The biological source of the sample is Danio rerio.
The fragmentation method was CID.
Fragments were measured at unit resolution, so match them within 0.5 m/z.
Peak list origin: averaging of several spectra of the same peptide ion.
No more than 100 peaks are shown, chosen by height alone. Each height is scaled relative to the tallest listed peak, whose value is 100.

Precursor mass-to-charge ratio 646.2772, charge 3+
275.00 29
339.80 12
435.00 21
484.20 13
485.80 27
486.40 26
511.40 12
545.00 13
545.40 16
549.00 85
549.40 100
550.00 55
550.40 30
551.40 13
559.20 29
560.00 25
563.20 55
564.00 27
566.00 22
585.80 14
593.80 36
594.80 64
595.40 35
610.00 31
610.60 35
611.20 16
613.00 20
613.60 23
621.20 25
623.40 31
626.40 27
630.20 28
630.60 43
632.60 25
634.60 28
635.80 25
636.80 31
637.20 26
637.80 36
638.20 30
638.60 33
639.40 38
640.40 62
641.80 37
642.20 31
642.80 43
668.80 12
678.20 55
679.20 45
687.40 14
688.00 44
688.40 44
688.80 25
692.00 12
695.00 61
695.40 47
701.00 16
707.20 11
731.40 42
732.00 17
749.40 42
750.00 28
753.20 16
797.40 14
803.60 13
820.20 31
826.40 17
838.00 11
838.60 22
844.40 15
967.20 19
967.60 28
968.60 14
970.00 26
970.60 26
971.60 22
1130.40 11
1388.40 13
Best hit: VYGDGAWAM[Oxidation]YEEPNYR
Match confidence: 99%
Modified residues: oxidation on M9
Calculated monoisotopic mass: 1935.8098 Da
Intensity explained: 34%
Protein match: Gamma-crystallin N-A (crygna, Q5XTN8)
Position in protein: 134-149
Order taken from the database: V1-Y2, G3-A6, P13-R16
Explained peaks:
339.80 → y5^2+
484.20 → b9^2+
485.80 → y7^2+
549.40 → y4
559.20 → y8^2+
563.20 → b6
566.00 → b10^2+
585.80 → y9-18^2+
594.80 → y9^2+
621.20 → b11-18^2+
630.60 → b11^2+
640.40 → p-18^3+
678.20 → y5
688.00 → y10^2+
695.00 → b12^2+
749.40 → b7
820.20 → b8
838.00 → y14^2+
967.20 → b9
970.60 → y7
1130.40 → b10
1388.40 → b12